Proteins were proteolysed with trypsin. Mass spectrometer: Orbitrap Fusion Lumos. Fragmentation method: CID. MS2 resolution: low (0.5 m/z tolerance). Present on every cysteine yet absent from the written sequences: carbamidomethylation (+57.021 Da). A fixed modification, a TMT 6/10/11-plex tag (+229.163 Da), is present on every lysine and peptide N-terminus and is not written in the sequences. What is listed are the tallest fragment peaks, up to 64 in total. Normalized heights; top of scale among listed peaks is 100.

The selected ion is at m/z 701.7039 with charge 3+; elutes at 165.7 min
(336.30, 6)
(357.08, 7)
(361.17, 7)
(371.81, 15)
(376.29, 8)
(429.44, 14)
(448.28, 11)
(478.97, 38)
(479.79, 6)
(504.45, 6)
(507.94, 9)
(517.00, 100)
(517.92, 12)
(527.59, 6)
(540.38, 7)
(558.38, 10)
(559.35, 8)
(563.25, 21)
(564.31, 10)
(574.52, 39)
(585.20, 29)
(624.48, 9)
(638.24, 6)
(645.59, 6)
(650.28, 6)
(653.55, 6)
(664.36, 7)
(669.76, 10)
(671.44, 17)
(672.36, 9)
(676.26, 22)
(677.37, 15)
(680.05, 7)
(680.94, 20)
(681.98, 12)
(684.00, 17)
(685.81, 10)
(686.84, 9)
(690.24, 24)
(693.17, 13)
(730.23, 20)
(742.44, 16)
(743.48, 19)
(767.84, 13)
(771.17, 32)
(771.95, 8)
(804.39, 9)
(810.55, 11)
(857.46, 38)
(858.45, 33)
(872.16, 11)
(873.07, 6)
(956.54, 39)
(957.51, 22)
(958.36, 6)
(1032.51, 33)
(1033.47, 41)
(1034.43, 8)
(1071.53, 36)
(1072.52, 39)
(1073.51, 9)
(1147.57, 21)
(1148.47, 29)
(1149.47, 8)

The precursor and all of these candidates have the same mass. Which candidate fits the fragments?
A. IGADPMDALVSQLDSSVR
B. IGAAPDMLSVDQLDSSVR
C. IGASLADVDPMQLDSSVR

Candidate C.

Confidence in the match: confident
Ion assignments:
* 361.17 = y3
* 448.28 = y4
* 478.97 = b8++
* 517.00 = y9++
* 540.38 = b4-H2O
* 558.38 = b4
* 563.25 = y5
* 564.31 = y5 13C
* 574.52 = y10++
* 650.28 = b11++
* 671.44 = b5
* 672.36 = b5 13C
* 676.26 = y6
* 742.44 = b6
* 771.17 = b13++
* 804.39 = y7
* 857.46 = b7
* 956.54 = b8
* 957.51 = b8 13C
* 1032.51 = y9
* 1071.53 = b9
* 1147.57 = y10